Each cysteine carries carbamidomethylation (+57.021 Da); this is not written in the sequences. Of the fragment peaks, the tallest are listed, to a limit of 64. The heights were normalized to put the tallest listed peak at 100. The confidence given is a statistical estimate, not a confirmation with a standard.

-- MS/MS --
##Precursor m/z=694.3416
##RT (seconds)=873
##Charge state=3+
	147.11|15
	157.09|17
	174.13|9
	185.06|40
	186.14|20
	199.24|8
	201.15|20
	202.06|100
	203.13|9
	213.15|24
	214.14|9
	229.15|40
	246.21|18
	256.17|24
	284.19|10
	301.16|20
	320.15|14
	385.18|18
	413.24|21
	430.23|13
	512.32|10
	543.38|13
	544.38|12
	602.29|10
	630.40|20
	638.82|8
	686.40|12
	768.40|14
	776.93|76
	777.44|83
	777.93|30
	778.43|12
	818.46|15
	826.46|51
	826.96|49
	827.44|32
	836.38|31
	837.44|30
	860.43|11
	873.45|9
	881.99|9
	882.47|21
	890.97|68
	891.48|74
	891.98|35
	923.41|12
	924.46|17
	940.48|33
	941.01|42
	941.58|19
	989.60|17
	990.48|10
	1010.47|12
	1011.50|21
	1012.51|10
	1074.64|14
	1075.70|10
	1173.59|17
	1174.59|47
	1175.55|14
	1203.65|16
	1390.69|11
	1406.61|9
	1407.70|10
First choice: SNVEVYGEESNKDSPSIVK
Certainty: 0.99
Alternatives: none
PTMs: none; Chemical formula: C88H141N23O35; Explained intensity: 41%; Taxon: Nitrosopumilus maritimus; Neutral mass: 2080.003 Da; Residues whose order the peaks leave open: S1-N2, Y6-E8, S10-N11, K12-D13, S16-I17
Peak annotations:
* 147.11 = y1
* 246.21 = y2
* 543.38 = y5
* 630.40 = y6
* 873.45 = y8
* 1074.64 = y10
* 1203.65 = y11
* 602.29 = y11++
* 776.93 = y14++
* 826.46 = y15++
* 890.97 = y16++
* 940.48 = y17++
* 202.06 = b2
* 301.16 = b3
* 430.23 = b4
* 818.46 = b15++
* 686.40 = y13-H2O++
* 881.99 = y16-H2O++
* 185.06 = b2-NH3
* 284.19 = b3-NH3
* 413.24 = b4-NH3
* 860.43 = b8-H2O
* 174.13 = a2
* 512.32 = b5-NH3 or y14-H2O+++
* 1075.70 = y10 isotope

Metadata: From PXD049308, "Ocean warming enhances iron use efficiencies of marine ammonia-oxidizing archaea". Source species: Nitrosopumilus maritimus SCM1. Recorded for this sample: strain: SCM1; material: whole cells; medium: trace metal clean medium with 1 mM ammonia. The proteins were cleaved with trypsin. Instrument used: Orbitrap Fusion. The fragment scans are low resolution (about ±0.5 m/z).